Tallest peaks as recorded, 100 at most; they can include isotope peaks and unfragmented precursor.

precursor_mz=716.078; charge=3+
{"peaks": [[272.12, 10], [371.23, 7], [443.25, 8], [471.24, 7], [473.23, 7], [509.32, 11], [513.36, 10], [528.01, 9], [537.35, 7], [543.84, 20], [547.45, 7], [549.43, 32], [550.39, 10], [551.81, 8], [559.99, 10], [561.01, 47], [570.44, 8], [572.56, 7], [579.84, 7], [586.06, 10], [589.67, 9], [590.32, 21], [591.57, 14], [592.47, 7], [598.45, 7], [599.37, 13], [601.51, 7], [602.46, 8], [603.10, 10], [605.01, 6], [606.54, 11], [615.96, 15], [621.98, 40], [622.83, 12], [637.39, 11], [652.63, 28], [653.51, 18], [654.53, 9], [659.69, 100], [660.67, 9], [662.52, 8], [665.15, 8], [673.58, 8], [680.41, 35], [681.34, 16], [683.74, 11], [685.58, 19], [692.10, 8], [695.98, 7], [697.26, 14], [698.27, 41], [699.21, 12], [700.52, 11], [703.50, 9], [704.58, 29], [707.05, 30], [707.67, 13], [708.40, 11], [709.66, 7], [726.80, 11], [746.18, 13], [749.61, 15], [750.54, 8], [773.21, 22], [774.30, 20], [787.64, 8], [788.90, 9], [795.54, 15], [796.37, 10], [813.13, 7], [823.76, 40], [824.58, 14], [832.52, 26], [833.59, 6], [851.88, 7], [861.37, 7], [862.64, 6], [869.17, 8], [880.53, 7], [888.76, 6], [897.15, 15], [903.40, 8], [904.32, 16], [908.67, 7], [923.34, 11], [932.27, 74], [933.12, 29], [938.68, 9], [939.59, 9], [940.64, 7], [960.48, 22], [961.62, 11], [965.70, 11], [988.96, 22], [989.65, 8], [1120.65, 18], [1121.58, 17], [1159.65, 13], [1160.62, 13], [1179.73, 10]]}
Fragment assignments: 509.32 [y4+], 549.43 [y15+++], 602.46 [b6+], 621.98 [y17+++], 637.39 [y5+], 652.63 [y12++], 659.69 [y18+++], 697.26 [y19+++ or b7-H2O+], 708.40 [y6+], 773.21 [y14++], 795.54 [y7+], 823.76 [y15++], 908.67 [y8+], 932.27 [y17++], 965.70 [y9+], 988.96 [y18++]
Plausible peptides:
1. GLLGC[+57.0215]TIKPKLGLSAKNYGR - 0.99
Elemental formula: C95H164N28O26S; Calculated mass: 2145.2092 Da; Bond coverage: 11 of 19; Protein: Ribulose bisphosphate carboxylase large chain (rbcL, P00877); Residues: 168-187; Observed mass: 2145.212 Da; Order not fixed by the main ion series: G1-L2, G4-C5, I7-K8, P9-L11, N17-R20

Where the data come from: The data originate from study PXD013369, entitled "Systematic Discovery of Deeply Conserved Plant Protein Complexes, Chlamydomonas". Sample source (organism): Chlamydomonas reinhardtii. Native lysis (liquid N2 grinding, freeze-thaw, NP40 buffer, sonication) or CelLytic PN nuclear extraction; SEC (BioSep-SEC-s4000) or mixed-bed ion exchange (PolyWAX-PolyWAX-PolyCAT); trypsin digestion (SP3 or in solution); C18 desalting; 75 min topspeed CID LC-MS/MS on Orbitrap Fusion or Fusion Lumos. The sample: run type: fraction series; strain: UTEX 2337 (cell wall-less); material: whole cells; extract: nuclear extract (CelLytic PN kit); method: size exclusion fractionation (BioSep-SEC-s4000), Orbitrap Fusion; fraction: 27. The peptides result from digestion with trypsin. Fragments were measured at unit resolution, so match them within 0.5 m/z.